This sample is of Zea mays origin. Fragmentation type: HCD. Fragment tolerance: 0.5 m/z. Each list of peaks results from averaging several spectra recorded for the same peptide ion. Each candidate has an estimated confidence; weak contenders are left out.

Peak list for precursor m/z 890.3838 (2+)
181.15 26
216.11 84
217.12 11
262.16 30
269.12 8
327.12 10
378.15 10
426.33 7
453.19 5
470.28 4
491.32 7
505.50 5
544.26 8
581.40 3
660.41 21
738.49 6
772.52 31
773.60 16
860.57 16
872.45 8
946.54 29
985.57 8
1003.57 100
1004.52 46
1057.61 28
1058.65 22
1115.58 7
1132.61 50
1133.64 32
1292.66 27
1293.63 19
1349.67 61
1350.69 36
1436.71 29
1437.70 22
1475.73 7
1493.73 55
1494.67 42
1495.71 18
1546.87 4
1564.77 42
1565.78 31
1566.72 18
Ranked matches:
1. SQAGSGC[Carbamidomethyl]EGSSLSFYSR, confident
Modifications: carbamidomethylation on C7
Calculated monoisotopic mass: 1778.7530 Da
Matched intensity: 80%
Bond coverage: 10 of 16
Fragment assignments: 216.11 -> b2 | 262.16 -> y2 | 269.12 -> b3-H2O | 327.12 -> b4-NH3 | 470.28 -> b6-H2O | 738.49 -> y14-H2O^2 | 772.52 -> y6 | 773.60 -> y6 M+1 | 946.54 -> y8 | 985.57 -> y9-H2O | 1003.57 -> y9 | 1004.52 -> y9 M+1 | 1115.58 -> y10-NH3 | 1132.61 -> y10 | 1133.64 -> y10 M+1 | 1292.66 -> y11 | 1293.63 -> y11 M+1 | 1349.67 -> y12 | 1350.69 -> y12 M+1 | 1436.71 -> y13 | 1437.70 -> y13 M+1 | 1475.73 -> y14-H2O | 1493.73 -> y14 | 1494.67 -> y14 M+1 | 1546.87 -> y15-H2O | 1564.77 -> y15 | 1565.78 -> y15 M+1